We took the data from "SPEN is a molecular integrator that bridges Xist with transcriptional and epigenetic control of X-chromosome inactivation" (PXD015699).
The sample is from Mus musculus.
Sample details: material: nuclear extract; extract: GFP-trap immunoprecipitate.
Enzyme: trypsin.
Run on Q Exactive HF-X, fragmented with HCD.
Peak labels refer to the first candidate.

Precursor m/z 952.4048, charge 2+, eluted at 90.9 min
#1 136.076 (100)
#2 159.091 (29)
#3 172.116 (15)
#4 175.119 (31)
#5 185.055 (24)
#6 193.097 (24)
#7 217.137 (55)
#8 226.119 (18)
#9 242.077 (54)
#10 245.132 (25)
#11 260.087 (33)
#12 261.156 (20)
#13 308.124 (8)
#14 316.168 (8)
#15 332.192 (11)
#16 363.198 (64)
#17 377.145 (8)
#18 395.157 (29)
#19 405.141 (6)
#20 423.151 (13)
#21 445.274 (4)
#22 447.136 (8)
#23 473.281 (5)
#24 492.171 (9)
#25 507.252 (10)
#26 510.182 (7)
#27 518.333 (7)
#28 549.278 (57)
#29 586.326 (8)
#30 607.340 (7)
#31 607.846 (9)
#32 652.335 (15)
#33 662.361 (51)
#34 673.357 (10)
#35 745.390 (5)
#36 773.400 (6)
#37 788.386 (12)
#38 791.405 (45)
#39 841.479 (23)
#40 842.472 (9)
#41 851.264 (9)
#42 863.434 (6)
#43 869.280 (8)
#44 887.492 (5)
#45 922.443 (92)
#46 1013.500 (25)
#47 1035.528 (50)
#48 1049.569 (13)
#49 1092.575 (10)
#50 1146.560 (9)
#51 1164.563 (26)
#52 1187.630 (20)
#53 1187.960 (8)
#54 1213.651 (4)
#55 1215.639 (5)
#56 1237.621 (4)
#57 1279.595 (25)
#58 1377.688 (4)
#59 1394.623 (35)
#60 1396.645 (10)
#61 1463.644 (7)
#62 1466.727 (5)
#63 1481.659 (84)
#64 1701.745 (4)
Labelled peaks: immonium Y 136.076, immonium W 159.091, y1 175.119, b2-H2O 185.055, int. IM-CO 217.137, b3-H2O 242.077, int. IM 245.132, b3 260.087, int. SGY 308.124, y3 363.198, a4 395.157, b4-H2O 405.141, b4 423.151, int. SDDE 447.136, b5-H2O 492.171, b5 510.182, y4 549.278, y5 662.361, y6-H2O 773.400, y6 791.405, b8-H2O 851.264, b8 869.280, y7 922.443, y8 1035.528, y9-H2O 1146.560, y9 1164.563, y10 1279.595, y11 1394.623, y12-H2O 1463.644, y12 1481.659, y14 1701.745
Best match: DSGYSDDEIMELWSTR (firm, 99%)
Formula: C80H118N20O32S
Calculated monoisotopic mass: 1902.7942 Da
Precursor mass error: +0.5 ppm
Matched intensity: 74%
Cleavages seen: 13 of 15
Protein's organism: Mus musculus
Order taken from the database: D1-S2, S14-T15